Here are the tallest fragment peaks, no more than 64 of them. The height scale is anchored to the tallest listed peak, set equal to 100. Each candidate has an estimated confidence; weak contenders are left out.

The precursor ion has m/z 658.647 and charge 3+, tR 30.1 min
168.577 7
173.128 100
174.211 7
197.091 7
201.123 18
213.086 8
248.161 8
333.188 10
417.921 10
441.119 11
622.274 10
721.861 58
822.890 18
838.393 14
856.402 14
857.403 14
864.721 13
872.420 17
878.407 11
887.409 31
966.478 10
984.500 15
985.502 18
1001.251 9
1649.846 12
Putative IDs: {"SLESDPDFVKSYEDSKK": "very likely, 90%"}
Modifications: none
Molecular formula: C86H132N20O33
Calculated monoisotopic mass: 1972.9266 Da
Share of listed intensity explained: 71%
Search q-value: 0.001
Organism: Flavobacterium johnsoniae
Stretches of unproven order: S1-L2, S4-D5, P6-V9, S11-K17
Marked peaks:
  173.128 a2
  201.123 b2
  213.086 int. DP
  721.861 y12 2+
  822.890 y14 2+
  838.393 y7-H2O
  856.402 y7
  857.403 y7 M+1
  878.407 y15-H2O 2+
  887.409 y15 2+
  984.500 y8
  985.502 y8 M+1

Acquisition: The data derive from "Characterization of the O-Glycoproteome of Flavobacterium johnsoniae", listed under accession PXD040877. Material from Flavobacterium johnsoniae UW101 was analysed. Cleaved with trypsin. Analysis was carried out on Orbitrap Fusion Lumos.